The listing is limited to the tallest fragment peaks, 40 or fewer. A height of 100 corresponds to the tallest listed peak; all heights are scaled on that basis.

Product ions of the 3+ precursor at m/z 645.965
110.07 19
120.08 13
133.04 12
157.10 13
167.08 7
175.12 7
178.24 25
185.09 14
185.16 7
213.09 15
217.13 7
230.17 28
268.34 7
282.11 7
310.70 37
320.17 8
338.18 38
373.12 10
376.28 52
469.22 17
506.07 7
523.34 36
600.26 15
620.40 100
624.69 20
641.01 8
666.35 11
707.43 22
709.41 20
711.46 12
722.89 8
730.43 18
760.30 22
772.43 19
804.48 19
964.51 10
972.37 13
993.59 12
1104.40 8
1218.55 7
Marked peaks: 376.28 = y(1); 523.34 = y(2); 620.40 = y(3); 310.70 = y(3)^2+; 707.43 = y(4); 804.48 = y(5); 964.51 = y(6); 338.18 = b(3); 469.22 = b(4); 600.26 = b(5); 760.30 = b(6); 972.37 = b(8); 320.17 = b(3)-H2O; 157.10 = int(PS-CO); 167.08 = int(PS-H2O); 185.09 = int(PS); 213.09 = int(PD); 373.12 = int(C(+57.02)PD); 110.07 = Imm-H; 120.08 = Imm-F; 133.04 = Imm-C(cam); 230.17 = cleaved tag
Rank 1: SIHMMC(+57.02)PDC(+57.02)PSPFK(+229.16)
Match probability: 99%
Modifications: carbamidomethylation on C6, carbamidomethylation on C9 and a TMT 6/10/11-plex tag on K14; Theoretical neutral mass: 1934.8714 Da; Matched intensity: 71%; Bonds covered: 10 of 13; Taxon: Felis catus; Order taken from the database: S1-H3, P7-D8

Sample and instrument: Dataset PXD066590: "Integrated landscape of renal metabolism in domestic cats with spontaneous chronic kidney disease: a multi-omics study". Origin (species): Felis catus. Sample details: material: kidney medulla. Enzyme: trypsin. Instrument: Orbitrap Fusion Lumos.